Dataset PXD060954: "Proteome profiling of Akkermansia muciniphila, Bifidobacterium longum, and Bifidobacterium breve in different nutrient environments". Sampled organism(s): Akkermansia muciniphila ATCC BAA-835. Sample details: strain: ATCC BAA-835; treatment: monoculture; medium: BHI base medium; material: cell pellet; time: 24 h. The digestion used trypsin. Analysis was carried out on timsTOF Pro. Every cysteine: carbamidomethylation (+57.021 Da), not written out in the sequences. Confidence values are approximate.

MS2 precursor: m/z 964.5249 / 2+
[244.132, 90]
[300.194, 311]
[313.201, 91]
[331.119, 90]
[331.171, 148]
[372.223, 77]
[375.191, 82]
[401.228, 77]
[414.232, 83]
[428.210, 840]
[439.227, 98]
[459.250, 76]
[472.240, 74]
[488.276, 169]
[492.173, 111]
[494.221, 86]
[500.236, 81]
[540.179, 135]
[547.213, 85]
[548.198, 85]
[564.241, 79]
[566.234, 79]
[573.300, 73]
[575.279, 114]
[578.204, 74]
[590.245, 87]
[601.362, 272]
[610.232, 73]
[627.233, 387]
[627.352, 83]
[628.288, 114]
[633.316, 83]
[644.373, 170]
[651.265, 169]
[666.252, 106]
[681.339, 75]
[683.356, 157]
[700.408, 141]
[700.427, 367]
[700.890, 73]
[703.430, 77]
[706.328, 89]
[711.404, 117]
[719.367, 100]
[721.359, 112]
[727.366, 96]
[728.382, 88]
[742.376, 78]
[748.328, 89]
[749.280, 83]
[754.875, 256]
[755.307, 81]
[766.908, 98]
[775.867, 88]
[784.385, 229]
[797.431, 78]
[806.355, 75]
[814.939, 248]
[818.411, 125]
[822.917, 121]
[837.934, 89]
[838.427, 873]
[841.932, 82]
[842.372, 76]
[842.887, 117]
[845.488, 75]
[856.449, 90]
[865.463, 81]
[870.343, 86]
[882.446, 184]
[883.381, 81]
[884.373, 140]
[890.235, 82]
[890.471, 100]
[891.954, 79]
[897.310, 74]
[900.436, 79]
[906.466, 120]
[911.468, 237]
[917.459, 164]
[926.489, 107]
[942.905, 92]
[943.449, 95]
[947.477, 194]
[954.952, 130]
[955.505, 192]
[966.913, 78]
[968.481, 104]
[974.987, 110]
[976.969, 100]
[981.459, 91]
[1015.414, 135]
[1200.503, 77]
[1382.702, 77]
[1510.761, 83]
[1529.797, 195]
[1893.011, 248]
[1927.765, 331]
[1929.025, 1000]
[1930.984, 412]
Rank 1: SLVVNNTGDGTAVVILNNK
Confidence: firm, 99%
Competing matches: none
PTMs: none; Formula: C82H142N24O29; Precursor error: -1.1 ppm; Neutral mass: 1927.035 Da; Termini: one end was not made by the enzyme
Peak annotations:
244.132 → y(2)-17
300.194 → b(3)
375.191 → y(3)
488.276 → y(4)
601.362 → y(5)
627.352 → b(6)
700.427 → y(6)
728.382 → b(7)
814.939 → y(16)^2+
882.446 → b(9)-18
900.436 → b(9)
955.505 → precursor-18^2+
1529.797 → y(15)